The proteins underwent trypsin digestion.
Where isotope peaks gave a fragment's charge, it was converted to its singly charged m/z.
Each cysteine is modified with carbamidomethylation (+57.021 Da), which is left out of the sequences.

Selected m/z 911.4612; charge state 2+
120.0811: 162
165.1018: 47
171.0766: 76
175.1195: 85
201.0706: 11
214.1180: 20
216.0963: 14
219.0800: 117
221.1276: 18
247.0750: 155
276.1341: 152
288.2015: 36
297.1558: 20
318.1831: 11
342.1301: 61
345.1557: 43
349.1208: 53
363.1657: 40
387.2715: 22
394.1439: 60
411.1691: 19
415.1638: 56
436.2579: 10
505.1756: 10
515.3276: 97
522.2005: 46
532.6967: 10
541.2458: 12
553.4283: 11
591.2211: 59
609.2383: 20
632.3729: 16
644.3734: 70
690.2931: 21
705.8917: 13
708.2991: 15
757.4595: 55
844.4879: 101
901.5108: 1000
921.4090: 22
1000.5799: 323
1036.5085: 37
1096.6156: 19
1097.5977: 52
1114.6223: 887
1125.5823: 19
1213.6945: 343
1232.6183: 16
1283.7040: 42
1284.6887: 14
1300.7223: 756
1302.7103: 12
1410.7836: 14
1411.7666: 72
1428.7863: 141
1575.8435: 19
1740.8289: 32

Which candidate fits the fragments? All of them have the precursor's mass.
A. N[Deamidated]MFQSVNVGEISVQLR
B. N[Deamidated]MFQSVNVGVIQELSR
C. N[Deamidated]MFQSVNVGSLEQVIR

Choose C, N[Deamidated]MFQSVNVGSLEQVIR. Tally of matched b and y ions: 17 for A, 15 for B and 20 for C.

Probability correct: 99%
Ion assignments: {"imm F": 120.0811, "y1+": 175.1195, "internal-VN": 214.1180, "internal-QS": 216.0963, "a2+": 219.0800, "b2+": 247.0750, "internal-FQ": 276.1341, "y2+": 288.2015, "internal-FQS-H2O": 345.1557, "internal-FQS": 363.1657, "y3+": 387.2715, "b3+": 394.1439, "b4-NH3+": 505.1756, "y4+": 515.3276, "b4+": 522.2005, "b5-H2O+": 591.2211, "b5+": 609.2383, "y5+": 644.3734, "b6-H2O+": 690.2931, "y13-H2O++": 705.8917, "b6+": 708.2991, "y6+": 757.4595, "y7+": 844.4879, "y8+": 901.5108, "b8+": 921.4090, "y9+": 1000.5799, "y10-H2O+": 1096.6156, "y10-NH3+": 1097.5977, "y10+": 1114.6223, "y11+": 1213.6945, "y12-NH3+": 1283.7040, "y12+": 1300.7223, "y13-H2O+": 1410.7836, "y13-NH3+": 1411.7666, "y13+": 1428.7863, "y14+": 1575.8435}